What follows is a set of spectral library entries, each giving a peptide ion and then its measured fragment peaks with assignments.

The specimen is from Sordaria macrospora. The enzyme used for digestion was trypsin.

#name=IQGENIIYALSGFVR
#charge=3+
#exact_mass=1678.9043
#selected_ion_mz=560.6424
mz|rel_int [%]|Ion
119.049|2|
120.081|2|imm. F
126.451|3|
136.075|87|imm. Y
153.310|2|
157.134|3|int(AL-CO)
158.092|2|y1-NH3
175.119|15|y1
175.907|2|
185.128|2|int(AL)
185.165|3|
185.358|2|
187.070|3|int(GE)
201.124|2|int(LS)
207.112|10|int(YA-CO)
228.136|2|int(NI)
228.665|2|
235.107|10|int(YA)
242.149|11|b2
249.160|3|
257.160|2|y2-NH3
292.129|4|int(SGF)
301.114|8|int(GEN)
341.219|2|int(NII)
348.191|2|int(IYA)
384.718|2|
386.203|7|
404.228|2|y3-NH3
412.144|2|
414.198|12|int(GENI)
421.257|2|y3
478.276|38|y4
480.206|2|
497.234|4|
525.229|30|b5-NH3
527.282|5|
542.256|29|b5
565.310|77|y5
593.293|2|
610.318|4|
621.289|3|
627.342|6|a6
638.315|16|b6-NH3
655.339|55|b6
678.394|54|y6
749.429|47|y7
751.402|7|b7-NH3
768.424|23|b7
818.403|3|
908.499|4|
912.493|100|y8
914.483|9|
1003.534|3|
1026.577|4|
1528.677|3|
1569.124|3|
//
Probability correct: 0.99

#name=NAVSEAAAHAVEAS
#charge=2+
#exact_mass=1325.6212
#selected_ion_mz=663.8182
mz|rel_int [%]|Ion
106.050|26|y1
110.071|6|imm. H
113.071|4|
126.471|3|
141.065|9|
158.092|72|a2
159.076|6|y2-H2O
173.091|3|int(EA-CO)
177.087|18|y2
183.076|4|int(EA-H2O)
186.087|100|b2
187.108|4|int(VS)
196.798|8|
201.087|4|int(EA)
209.103|9|int(AH)
226.120|11|
229.118|3|int(VE)
257.160|6|a3
267.145|11|b3-H2O
268.129|20|b3-NH3
270.108|11|
280.140|6|int(AAH)
285.155|97|b3
288.118|10|y3-H2O
306.127|4|y3
351.177|7|int(AAAH)
354.177|3|b4-H2O
422.215|6|
437.216|4|int(HAVE)
450.243|5|
508.250|9|
521.283|10|
539.254|8|
567.250|18|
579.284|9|
610.291|6|
613.287|15|y6
638.290|36|
650.327|23|
666.315|10|y7-H2O
684.327|9|y7
709.364|5|
721.360|5|
737.354|54|y8-H2O
755.363|6|y8
779.365|6|
808.403|3|y9-H2O
823.400|3|a9
826.401|10|y9
836.419|13|
850.404|3|
851.397|13|b9
866.400|57|
922.435|32|b10
937.442|36|y10-H2O
955.434|10|y10
965.463|18|
993.525|3|
1021.507|24|b11
1024.466|10|y11-H2O
1036.491|13|
1042.478|61|y11
1141.556|16|y12
1150.548|15|b12
//
Probability correct: 0.99

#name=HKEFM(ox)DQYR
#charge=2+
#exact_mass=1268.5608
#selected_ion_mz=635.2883
mz|rel_int [%]|Ion
94.982|3|
110.071|100|imm. H
126.408|3|
126.428|4|
126.462|4|
126.474|3|
129.102|58|
138.067|4|
169.039|2|
175.119|6|y1
248.151|25|b2-H2O
266.161|35|b2
377.194|6|b3-H2O
395.203|3|b3
432.035|3|
466.241|29|y3
534.755|8|y8-CH4SO²⁺
566.754|15|y8²⁺
581.264|5|y4
603.289|67|parent-CH4SO²⁺
626.281|11|parent-H2O²⁺
740.337|4|b6-CH4SO
811.371|26|y6-CH4SO
875.367|14|y6
940.413|71|y7-CH4SO
986.400|5|y7-H2O
1004.418|55|y7
1068.490|17|
1132.500|8|y8
//
Probability correct: 0.99